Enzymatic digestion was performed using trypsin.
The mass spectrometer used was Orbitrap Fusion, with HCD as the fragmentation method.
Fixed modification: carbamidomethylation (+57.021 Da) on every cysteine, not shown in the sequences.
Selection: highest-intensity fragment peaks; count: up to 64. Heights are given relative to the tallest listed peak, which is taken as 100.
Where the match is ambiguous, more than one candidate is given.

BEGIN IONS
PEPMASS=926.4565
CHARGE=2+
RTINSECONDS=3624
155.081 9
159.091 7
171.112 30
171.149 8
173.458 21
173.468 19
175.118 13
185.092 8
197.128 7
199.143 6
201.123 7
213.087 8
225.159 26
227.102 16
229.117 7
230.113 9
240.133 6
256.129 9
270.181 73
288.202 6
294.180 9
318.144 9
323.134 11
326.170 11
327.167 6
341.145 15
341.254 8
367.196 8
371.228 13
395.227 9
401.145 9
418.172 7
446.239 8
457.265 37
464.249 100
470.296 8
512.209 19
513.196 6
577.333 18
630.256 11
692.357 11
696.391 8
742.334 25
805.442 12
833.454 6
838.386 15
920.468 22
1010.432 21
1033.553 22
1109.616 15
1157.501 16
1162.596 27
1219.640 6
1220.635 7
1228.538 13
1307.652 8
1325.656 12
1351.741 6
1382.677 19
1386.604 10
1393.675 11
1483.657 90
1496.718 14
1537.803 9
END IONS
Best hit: VAVVPGTAFGDCGEGFLR 50% or VAVVPGTAFGDCGEGFIR 50%
The sequence fits with Ile and with Leu.
Precursor neutral mass: 1850.898 Da
Assigned peaks (first sequence):
b2	171.112
y1	175.118
internal GTA	230.113
internal PGT	256.129
b3	270.181
y2	288.202
internal PGTA	327.167
y14 2+	742.334
y7	838.386
y9	1010.432
y10	1157.501
y11	1228.538
y13	1386.604
y14	1483.657